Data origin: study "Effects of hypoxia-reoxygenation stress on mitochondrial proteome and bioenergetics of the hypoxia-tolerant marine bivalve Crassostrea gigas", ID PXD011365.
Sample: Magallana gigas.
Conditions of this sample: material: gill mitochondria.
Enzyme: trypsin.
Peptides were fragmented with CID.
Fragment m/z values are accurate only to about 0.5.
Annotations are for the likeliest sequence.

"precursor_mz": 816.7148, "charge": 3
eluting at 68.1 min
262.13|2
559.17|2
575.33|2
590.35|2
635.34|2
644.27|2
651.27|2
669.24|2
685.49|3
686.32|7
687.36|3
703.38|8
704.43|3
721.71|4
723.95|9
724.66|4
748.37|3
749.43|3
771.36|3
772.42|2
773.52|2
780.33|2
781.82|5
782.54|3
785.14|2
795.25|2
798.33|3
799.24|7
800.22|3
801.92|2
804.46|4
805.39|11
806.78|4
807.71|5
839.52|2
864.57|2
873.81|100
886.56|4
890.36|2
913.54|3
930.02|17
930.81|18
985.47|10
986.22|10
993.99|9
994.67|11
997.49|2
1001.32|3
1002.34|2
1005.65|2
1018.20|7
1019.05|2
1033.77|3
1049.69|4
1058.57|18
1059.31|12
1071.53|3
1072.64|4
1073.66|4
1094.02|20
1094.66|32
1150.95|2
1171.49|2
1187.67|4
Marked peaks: y7 = 771.36, y8 = 886.56, y10 = 1058.57, y11 = 1171.49, y13++ = 723.95, y16++ = 873.81, y17++ = 930.02, y18++ = 993.99, y20++ = 1094.02, b2 = 262.13, b5 = 590.35, b6 = 703.38, b15++ = 839.52, b6-H2O = 685.49, b6 isotope = 704.43
First choice: FNAEQLPSDFKLGDDAEYGGFK
Estimated confidence: 99%
Next best: none
Modifications: none
Chemical formula: C111H158N26O37
Monoisotopic mass: 2447.1281 Da
Mass error: -2.3 ppm
Explained intensity: 46%
Bond coverage: 9 of 21